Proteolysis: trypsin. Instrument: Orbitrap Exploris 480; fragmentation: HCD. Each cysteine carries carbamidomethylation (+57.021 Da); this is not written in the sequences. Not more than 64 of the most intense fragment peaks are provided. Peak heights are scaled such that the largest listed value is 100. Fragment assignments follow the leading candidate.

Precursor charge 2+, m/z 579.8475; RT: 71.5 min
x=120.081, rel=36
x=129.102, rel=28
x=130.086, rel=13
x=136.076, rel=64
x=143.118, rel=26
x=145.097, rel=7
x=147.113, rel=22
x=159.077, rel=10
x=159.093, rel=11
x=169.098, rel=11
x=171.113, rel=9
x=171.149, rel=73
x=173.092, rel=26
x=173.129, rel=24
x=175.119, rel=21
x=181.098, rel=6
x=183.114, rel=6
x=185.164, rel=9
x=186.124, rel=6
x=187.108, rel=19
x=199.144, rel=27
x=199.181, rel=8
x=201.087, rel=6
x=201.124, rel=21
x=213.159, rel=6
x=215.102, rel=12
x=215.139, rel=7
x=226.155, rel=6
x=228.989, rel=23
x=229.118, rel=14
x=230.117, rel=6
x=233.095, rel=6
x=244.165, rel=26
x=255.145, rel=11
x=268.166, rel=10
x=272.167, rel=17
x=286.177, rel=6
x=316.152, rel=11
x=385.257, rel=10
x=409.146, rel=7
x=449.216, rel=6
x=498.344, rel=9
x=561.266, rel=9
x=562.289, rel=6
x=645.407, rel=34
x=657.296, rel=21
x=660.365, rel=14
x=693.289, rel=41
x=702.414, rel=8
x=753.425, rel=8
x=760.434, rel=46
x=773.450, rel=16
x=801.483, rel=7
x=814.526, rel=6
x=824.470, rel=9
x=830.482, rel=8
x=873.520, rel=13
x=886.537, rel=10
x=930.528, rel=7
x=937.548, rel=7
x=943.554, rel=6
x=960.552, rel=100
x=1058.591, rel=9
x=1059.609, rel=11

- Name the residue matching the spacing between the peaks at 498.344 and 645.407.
  The residue mass of phenylalanine (F) is 147.068, which matches the gap of 147.063.

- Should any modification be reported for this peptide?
  Nope.

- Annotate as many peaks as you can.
  y1	175.119
y3	385.257
y4	498.344
y5	645.407
y6	760.434
y7	873.520
y8	960.552
b2	199.144
b3	286.177
y2-NH3	255.145
b3-H2O	268.166
a2	171.149
internal-SID	316.152
imm(F)	120.081

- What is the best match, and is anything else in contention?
  1. VVSIDFLLPR - firm, 99%

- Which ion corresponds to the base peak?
  The peak at m/z 960.552 is the ion y8, which here means the last 8 residues (SIDFLLPR), charge 1+.

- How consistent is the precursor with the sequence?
  That is an error of -0.3 ppm, since the calculated m/z is 579.8477.

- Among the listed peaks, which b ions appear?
  b2 and b3.